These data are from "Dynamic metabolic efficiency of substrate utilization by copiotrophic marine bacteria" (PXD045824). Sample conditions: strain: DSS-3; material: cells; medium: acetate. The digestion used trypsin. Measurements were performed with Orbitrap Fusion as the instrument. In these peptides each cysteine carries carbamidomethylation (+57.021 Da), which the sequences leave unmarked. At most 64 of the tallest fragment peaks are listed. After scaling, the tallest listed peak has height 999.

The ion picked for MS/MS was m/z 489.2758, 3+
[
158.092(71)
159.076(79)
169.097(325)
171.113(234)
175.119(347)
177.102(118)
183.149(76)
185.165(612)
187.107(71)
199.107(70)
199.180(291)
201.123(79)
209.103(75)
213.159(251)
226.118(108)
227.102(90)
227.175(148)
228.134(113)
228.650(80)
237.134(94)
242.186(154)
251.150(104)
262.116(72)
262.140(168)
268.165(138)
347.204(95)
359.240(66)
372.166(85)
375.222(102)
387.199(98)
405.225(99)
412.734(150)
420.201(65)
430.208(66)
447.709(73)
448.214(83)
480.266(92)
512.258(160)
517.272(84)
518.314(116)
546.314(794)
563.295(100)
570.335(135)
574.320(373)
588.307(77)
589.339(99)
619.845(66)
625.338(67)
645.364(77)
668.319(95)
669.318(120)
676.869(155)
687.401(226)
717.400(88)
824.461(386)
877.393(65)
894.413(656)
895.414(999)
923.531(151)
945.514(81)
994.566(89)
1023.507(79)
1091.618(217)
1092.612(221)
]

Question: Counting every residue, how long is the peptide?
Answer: The peptide is 14 residues long.

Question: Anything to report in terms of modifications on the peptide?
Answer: No, none to report.

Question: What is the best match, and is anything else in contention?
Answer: IGGFPAVHLAQLDK
Confidence in the match: high

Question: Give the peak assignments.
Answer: 171.113 [b2], 228.134 [b3], 262.116 [internal-GGF], 262.140 [y2], 268.165 [internal-PAV], 375.222 [y3], 405.225 [internal-PAVH], 412.734 [y7^2], 574.320 [y5], 619.845 [y11^2], 676.869 [y13^2], 687.401 [y6], 824.461 [y7], 923.531 [y8], 994.566 [y9]

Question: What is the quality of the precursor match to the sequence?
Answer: m/z (calc) = 489.2769; error = -2.3 ppm.

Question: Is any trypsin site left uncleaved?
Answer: No missed sites.